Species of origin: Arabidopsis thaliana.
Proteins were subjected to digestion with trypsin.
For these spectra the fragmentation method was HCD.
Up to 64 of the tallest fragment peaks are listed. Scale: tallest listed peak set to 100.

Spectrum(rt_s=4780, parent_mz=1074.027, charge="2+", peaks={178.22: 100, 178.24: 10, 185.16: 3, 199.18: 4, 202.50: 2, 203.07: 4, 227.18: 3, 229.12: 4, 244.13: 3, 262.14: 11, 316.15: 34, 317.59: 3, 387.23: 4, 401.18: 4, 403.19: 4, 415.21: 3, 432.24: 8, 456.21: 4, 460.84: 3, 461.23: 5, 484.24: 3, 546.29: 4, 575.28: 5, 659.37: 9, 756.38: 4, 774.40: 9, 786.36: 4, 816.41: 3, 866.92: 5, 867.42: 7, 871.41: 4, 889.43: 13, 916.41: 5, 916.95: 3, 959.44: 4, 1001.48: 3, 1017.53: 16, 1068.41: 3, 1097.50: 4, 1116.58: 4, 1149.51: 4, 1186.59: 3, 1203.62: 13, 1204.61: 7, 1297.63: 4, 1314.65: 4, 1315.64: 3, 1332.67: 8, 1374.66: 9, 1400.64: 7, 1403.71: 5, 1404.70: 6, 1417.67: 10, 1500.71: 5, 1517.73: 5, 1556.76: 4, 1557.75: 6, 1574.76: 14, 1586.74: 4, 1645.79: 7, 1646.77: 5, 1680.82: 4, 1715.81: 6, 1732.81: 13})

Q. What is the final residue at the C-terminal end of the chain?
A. Lysine [K].

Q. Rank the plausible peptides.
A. SDLVSAGNAESVKDDLNGLDK
ID confidence: very strong, 99%
Close rivals: n/a

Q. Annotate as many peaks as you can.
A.
- b3, 316.15
- y9, 1017.53
- y15, 1574.76
- y17, 1732.81
- y8, 889.43
- y11, 1203.62
- y2, 262.14
- y7, 774.40
- y6, 659.37
- y12, 1332.67
- y4, 432.24
- y17++ M+1, 867.42
- y16, 1645.79
- y13 M+1, 1404.70
- b17, 1715.81
- y15-NH3, 1557.75
- y17++, 866.92
- y14-NH3, 1500.71
- y13, 1403.71
- y14, 1517.73
- b2, 203.07
- y10, 1116.58
- y5, 546.29
- y12-H2O, 1314.65
- y8-H2O, 871.41
- a4, 387.23
- y15-H2O, 1556.76
- y7-H2O, 756.38
- int DL, 229.12
- b4, 415.21
- b5-H2O, 484.24
- y12-NH3, 1315.64
- y11-NH3, 1186.59
- y2-H2O, 244.13

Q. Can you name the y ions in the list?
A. y2, y4, y5, y6, y7, y8, y9, y10, y11, y12, y13, y14, y15, y16 and y17.

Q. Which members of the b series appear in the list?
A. b2, b3, b4 and b17.

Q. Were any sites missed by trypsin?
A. 1, located after K13.

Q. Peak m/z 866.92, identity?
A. The ion at m/z 866.92 is y17++, corresponding to the last 17 residues (SAGNAESVKDDLNGLDK), charge 2+.